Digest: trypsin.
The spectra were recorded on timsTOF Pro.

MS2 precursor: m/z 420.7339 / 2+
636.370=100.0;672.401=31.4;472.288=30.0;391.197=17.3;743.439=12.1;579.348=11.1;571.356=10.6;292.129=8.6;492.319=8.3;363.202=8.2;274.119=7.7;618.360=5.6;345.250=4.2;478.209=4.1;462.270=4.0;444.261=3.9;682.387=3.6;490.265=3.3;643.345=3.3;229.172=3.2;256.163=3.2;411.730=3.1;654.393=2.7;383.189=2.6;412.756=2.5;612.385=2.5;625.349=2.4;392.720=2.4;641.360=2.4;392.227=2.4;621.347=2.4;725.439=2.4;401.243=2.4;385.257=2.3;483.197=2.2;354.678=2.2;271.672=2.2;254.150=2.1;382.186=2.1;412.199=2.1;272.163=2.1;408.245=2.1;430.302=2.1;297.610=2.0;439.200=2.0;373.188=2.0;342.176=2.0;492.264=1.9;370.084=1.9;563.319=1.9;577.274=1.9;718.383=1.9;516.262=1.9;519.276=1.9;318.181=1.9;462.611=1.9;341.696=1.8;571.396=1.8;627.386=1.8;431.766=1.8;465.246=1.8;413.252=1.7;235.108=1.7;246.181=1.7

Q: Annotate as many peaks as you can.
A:
246.18 y2+ +VK
345.25 y3+ +V
492.32 y4+ +F
579.35 y5+ +S
636.37 y6+ +G
392.23 y7++ +F
618.36 y6-H2O+
478.21 b5-H2O+
577.27 b6-H2O+
411.73 precursor-H2O++
274.12 int. FGS-H2O
292.13 int. FGS
391.20 int. GSFV
439.20 int. FGSF

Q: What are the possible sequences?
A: GFGSFVVK
Confidence: 99%

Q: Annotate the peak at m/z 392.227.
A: For m/z 392.227, the assignment is y7++: the last 7 residues (FGSFVVK), charge 2+.

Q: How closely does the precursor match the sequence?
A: The m/z calculates to 420.7343, so the error is -1.1 ppm.